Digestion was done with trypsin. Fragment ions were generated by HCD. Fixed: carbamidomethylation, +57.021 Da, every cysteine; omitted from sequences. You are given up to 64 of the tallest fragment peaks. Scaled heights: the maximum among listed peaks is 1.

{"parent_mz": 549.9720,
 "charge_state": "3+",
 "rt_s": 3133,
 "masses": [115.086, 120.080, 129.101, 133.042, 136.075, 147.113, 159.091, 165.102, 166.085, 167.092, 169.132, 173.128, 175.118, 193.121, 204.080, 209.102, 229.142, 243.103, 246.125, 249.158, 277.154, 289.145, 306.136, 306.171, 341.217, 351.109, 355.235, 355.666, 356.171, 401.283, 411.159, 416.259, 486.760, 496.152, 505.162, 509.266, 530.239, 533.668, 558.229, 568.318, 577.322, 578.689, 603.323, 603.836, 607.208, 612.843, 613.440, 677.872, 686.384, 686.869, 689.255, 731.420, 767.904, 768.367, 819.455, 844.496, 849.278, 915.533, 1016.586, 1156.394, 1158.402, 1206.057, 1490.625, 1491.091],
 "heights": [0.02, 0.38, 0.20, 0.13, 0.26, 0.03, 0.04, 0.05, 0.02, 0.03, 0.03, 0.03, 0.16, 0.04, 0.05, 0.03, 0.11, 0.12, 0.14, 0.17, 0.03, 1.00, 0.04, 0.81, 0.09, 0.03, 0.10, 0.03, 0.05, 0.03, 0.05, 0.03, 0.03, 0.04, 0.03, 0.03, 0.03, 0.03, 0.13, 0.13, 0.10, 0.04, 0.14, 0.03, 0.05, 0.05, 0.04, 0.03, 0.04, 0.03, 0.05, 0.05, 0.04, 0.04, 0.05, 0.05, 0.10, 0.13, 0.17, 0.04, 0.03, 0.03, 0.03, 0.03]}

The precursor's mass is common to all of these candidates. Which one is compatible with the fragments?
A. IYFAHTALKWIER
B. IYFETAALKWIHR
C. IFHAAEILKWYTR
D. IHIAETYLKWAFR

It is A, IYFAHTALKWIER.

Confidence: 99%
Ions assigned: y1 = 175.118, y4 = 603.323, y5 = 731.420, y6 = 844.496, y7 = 915.533, y8 = 1016.586, y9(2+) = 577.322, y10(2+) = 612.843, y11(2+) = 686.384, y12(2+) = 767.904, b2 = 277.154, y9-18(2+) = 568.318, y10-18(2+) = 603.836, y11-17(2+) = 677.872, a2 = 249.158, internal FAH = 356.171, Imm-F = 120.080, Imm-Y = 136.075, Imm-W = 159.091